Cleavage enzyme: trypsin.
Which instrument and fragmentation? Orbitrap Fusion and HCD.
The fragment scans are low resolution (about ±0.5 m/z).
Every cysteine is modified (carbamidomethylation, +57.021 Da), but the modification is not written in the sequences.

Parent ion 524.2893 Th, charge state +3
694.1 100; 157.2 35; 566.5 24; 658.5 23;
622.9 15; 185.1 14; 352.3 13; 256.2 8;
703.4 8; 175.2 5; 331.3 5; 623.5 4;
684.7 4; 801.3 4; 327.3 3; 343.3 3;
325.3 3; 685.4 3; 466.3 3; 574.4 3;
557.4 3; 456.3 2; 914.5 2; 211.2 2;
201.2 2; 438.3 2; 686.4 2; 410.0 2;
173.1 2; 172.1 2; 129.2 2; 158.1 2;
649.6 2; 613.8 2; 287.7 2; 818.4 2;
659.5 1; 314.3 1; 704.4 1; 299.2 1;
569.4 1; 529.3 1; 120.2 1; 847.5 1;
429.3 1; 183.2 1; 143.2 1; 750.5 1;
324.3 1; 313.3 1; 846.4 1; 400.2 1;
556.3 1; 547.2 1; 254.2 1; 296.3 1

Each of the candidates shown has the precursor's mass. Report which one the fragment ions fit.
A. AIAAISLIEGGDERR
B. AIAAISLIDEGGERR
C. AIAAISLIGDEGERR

Selected: B, AIAAISLIDEGGERR. Totals of matched b and y ions: 14 for A, 17 for B and 13 for C.

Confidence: firm, 99%
Interpreted peaks:
- a2 or y1-H2O, 157.2
- y1, 175.2
- b2, 185.1
- b3, 256.2
- b4, 327.3
- y2, 331.3
- y6++, 352.3
- y8++, 466.3
- y10++, 566.5
- y5, 574.4
- y11++, 622.9
- y12++, 658.5
- y13++, 694.1
- y6, 703.4
- y6 iso1, 704.4
- y8-NH3, 914.5